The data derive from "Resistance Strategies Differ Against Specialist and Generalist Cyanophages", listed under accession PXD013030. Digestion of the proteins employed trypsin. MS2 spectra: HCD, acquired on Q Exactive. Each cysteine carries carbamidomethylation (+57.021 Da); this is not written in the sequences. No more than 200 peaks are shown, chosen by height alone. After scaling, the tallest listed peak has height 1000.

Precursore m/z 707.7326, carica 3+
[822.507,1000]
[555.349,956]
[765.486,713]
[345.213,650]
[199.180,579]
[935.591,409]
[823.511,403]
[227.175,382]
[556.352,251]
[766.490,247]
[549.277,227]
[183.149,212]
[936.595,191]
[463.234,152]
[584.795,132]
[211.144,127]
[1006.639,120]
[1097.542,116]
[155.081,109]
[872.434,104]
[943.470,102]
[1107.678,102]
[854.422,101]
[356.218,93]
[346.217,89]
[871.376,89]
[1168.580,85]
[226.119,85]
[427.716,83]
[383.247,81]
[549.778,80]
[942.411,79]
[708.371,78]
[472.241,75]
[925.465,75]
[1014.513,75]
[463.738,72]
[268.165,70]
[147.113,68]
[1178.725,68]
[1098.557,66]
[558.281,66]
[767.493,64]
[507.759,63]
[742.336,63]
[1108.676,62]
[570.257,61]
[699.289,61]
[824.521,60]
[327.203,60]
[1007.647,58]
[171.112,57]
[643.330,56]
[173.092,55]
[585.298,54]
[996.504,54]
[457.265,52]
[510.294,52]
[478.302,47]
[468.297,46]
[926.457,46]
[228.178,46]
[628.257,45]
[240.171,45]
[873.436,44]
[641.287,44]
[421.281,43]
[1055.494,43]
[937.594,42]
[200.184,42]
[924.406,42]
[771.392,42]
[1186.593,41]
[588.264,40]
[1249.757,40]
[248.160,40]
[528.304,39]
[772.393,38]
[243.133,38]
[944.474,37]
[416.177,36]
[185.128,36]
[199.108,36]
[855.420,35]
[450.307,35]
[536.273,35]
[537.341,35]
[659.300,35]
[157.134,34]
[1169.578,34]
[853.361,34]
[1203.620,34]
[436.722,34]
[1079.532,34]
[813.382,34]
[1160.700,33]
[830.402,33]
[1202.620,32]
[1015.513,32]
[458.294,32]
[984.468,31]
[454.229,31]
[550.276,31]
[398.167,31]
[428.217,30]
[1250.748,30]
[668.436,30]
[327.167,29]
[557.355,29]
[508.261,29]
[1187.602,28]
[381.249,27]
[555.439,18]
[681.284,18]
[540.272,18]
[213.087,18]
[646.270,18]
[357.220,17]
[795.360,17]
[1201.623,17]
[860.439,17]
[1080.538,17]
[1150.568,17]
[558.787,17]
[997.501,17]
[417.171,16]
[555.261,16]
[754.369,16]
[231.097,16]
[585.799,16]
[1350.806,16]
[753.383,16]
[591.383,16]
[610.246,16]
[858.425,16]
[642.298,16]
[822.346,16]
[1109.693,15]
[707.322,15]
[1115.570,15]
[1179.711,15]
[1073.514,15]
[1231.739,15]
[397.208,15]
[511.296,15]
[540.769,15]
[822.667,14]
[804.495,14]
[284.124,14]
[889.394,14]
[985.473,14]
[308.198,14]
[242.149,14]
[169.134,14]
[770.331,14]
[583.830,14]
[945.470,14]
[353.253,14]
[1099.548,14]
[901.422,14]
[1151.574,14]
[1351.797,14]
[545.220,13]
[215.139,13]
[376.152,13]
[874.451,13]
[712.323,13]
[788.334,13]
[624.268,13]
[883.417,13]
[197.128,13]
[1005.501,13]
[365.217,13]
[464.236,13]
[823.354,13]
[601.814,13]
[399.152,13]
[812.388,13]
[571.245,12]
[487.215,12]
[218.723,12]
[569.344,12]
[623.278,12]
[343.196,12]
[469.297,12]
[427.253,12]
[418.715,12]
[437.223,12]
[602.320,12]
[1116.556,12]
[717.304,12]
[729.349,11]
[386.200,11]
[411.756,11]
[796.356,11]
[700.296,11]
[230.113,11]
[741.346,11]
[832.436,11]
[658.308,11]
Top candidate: IIETADQTAATAIGPIPLPTK
ID confidence: confident
PTMs: none
Molecular formula: C95H161N23O31
Calculated monoisotopic mass: 2120.1729 Da
Backbone bonds with an ion: 19 of 20
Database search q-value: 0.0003
Precursor neutral mass: 2120.176 Da
Residues the ladder does not order: none
Peaks accounted for:
y1 +K	147.113
y2 +T	248.160
y3 +P	345.213
y4 +L	458.294
y5 +P	555.349
y6 +I	668.436
y7 +P	765.486
y7^2+	383.247
y8 +G	822.507
y8^2+	411.756
y9 +I	935.591
y9^2+	468.297
y10 +A	1006.639
y11 +T	1107.678
y12 +A	1178.725
y13 +A	1249.757
y14 +T	1350.806
b2 +II	227.175
b3 +E	356.218
b4 +T	457.265
b5 +A	528.304
b6 +D	643.330
b7 +Q	771.392
b8 +T	872.434
b9 +A	943.470
b10 +A	1014.513
b11 +T	1115.570
b12 +A	1186.593
y3-H2O	327.203
y5-H2O	537.341
y8-H2O	804.495
y12-H2O	1160.700
y13-H2O	1231.739
b5-H2O	510.294
b7-H2O	753.383
b7-NH3	754.369
b8-H2O	854.422
b9-H2O	925.465
b10-H2O	996.504
b11-H2O	1097.542
b12-H2O	1168.580
a2	199.180
internal GP	155.081
internal AI-CO	157.134
internal IG	171.112
internal TA	173.092
internal PI-CO	183.149
internal AI	185.128
internal PT	199.108
internal PI	211.144
internal ET-H2O	213.087
internal IE-CO	215.139
internal QT	230.113
internal ET	231.097
internal AIG	242.149
internal IE	243.133
internal IGP	268.165
internal PIP	308.198
internal TAIG	343.196
internal GPIP	365.217
internal IGPI	381.249
internal TADQ	416.177
internal PIPL	421.281
a2 13C	200.184
b2 13C	228.178
y3 13C	346.217
b3 13C	357.220
b5-H2O 13C	511.296
y5 13C	556.352
y5 13C2	557.355
y7 13C	766.490
y7 13C2	767.493
b7 13C	772.393
y8 13C	823.511
y8 13C2	824.521
b8-H2O 13C	855.420
b8 13C	873.436
y9 13C	936.595
y9 13C2	937.594
b9 13C	944.474
b9 13C2	945.470
b10-H2O 13C	997.501
y10 13C	1007.647
b10 13C	1015.513
y11 13C	1108.676
b12-H2O 13C	1169.578
b12 13C	1187.602